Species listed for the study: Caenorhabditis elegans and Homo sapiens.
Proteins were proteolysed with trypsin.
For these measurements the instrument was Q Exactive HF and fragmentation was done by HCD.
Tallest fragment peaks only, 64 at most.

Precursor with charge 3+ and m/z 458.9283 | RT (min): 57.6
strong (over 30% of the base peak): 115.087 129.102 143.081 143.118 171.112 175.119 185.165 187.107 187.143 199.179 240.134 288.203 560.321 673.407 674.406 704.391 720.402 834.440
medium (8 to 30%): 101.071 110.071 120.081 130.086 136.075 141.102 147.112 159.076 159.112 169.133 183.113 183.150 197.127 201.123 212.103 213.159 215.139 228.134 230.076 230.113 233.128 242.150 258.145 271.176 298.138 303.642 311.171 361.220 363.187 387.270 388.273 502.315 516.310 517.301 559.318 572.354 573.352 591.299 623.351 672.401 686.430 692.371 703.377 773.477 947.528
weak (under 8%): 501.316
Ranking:
1. VAASVLNPYVK(+58.01)R (prob. 75%)
Measured neutral mass: 1373.763 Da
Matched peaks:
720.402 y5
143.118 a2
171.112 b2
175.119 y1
834.440 y6
240.134 int(ASV-H2O)
242.150 b3
947.528 y7
136.075 immonium Y
311.171 b4-H2O
623.351 y4
258.145 int(ASV)
230.113 int(AAS)
703.377 y5-NH3
212.103 int(AAS-H2O)
361.220 y2